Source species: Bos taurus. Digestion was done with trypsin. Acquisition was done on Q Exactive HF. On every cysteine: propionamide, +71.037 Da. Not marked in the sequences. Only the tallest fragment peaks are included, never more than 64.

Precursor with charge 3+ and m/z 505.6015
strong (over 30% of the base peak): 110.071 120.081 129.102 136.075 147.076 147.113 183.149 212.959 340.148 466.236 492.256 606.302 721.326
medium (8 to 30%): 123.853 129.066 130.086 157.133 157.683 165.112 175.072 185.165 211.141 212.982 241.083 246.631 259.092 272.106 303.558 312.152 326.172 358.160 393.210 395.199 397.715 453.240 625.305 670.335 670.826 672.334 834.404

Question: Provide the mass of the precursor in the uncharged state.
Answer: 1513.783 Da, found by subtracting 1.00728 from the m/z and multiplying the difference by 3.

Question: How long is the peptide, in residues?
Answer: It has 13 residues.

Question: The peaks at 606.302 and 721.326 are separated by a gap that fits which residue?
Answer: That is a gap of 115.024, so it matches aspartate (D) (residue mass 115.027).

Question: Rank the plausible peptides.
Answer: EEVLLPLDNPYGR (0.99)

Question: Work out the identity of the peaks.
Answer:
395.199: y3
492.256: y4
246.631: y4^2
606.302: y5
721.326: y6
834.404: y7
466.236: y8^2
259.092: b2
358.160: b3
241.083: b2-18
340.148: b3-18
453.240: b4-18
326.172: PLD internal
136.075: imm. Y

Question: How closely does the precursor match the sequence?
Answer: Computed m/z 505.5998, giving +3.3 ppm error.